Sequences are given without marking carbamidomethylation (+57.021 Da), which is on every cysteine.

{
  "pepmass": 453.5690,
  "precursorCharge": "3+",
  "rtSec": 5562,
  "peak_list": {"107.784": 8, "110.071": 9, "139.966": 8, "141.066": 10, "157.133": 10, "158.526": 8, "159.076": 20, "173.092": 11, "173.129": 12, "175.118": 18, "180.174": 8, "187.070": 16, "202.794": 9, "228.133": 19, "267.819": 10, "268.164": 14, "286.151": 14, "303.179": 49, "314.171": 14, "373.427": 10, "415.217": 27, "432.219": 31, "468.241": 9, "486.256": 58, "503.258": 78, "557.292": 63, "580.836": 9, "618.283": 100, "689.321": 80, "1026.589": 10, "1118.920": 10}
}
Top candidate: ASLE[+14.0157]AAIADAEQR
Estimated probability: 0.65
Observed mass: 1357.685 Da
Peak identities:
y5: 618.28
y6: 689.32
y4: 503.26
b6: 557.29
b5: 486.26
y2: 303.18
y3: 432.22
b4: 415.22
b2: 159.08
y1: 175.12
internal AD: 187.07
y2-NH3: 286.15
b2-H2O: 141.07
b5-H2O: 468.24

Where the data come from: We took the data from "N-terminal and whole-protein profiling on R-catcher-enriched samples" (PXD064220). Sample from Homo sapiens. Sample details: material: cell line lysate, R-catcher-enriched proteins; treatment: R-catcher pull-down (N-terminal arginylation binder); extract: whole-protein tryptic digest, high-pH RPLC fractionated; fraction: high-pH fraction 02. Digestion of the proteins employed trypsin. For these measurements the instrument was Q Exactive and fragmentation was done by HCD.